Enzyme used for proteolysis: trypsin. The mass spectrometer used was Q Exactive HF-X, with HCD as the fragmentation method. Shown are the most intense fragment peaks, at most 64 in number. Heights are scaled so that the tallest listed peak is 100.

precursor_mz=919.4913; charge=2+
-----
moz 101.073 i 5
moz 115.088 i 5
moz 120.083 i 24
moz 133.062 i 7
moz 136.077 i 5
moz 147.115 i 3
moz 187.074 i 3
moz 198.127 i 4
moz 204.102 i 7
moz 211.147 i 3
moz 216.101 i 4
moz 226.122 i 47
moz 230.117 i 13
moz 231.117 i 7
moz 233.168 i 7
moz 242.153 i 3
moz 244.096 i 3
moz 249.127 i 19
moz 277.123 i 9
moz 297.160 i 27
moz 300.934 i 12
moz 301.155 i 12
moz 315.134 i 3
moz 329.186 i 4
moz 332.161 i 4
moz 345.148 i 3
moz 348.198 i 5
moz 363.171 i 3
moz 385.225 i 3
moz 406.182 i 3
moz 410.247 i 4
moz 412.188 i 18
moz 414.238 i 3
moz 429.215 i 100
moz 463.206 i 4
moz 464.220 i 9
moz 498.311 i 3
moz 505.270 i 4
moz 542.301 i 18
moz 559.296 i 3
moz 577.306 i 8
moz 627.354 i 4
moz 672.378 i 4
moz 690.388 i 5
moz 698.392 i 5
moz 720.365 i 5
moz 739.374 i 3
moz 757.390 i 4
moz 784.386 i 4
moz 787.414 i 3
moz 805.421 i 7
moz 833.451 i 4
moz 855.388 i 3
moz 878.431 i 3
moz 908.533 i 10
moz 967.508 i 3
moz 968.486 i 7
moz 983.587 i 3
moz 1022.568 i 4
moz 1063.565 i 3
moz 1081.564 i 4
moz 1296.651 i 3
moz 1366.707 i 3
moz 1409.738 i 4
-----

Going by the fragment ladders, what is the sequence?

Precursor m/z 919.4913 at 2+ works out to 1836.968 Da neutral mass.

y series (read from the C-terminus; start 19.018, water plus a proton):
y1 133.062: +114.044 = N
y2 204.102: +71.040 = A
y3 332.161: +128.059 = Q
y4 429.215: +97.054 = P
y5 542.301: +113.086 = L/I
y7 757.390: +215.089 = possibly N + T, or Q + S
End of the y ladder to MH+: 1080.59 = a stretch of undetermined residues

For the b series, read from the N-terminus and start from a proton (1.007):
b2 230.117: +229.110 = possibly Q + T
b3 301.155: +71.038 = A
b4 464.220: +163.065 = Y
b5 577.306: +113.086 = L/I
b6 690.388: +113.082 = L/I
b7 805.421: +115.033 = D
b8 968.486: +163.065 = Y
b9 1081.564: +113.078 = L/I
b(n) 1409.738: +328.174 = a stretch of undetermined residues

That gives [gap 229.110]AYLLDYL[gap 215.089]LPQAN; these steps do not settle the rest. Mass does not tell L from I, so L stands for either.

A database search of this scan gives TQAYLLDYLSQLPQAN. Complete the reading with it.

Gap 229.110 -> TQ (229.106)
Gap 215.089 -> SQ (215.091)
Its calculated mass is 1836.926 Da, and the precursor gives 1836.968.

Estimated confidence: strong, 90%
Matched peaks:
y4	429.215
int. PQ	226.122
int. PQA	297.160
y4-NH3	412.188
y5	542.301
b2	230.117
b3	301.155
b4	464.220
b5	577.306
y2	204.102
b7	805.421
b8	968.486
y1	133.062
imm(Y)	136.077
b6	690.388
int. AYL	348.198
imm(Q)	101.073
int. SQ	216.101
int. PQ-CO	198.127
int. LSQ	329.186
b12	1409.738
y7	757.390
b9	1081.564
y3	332.161
int. LPQA	410.247
int. YLLD	505.270
b6-H2O	672.378
b5-H2O	559.296
y2-NH3	187.074
int. QAY	363.171
b7-H2O	787.414
int. LP	211.147
int. QL	242.153
b9-H2O	1063.565
y3-NH3	315.134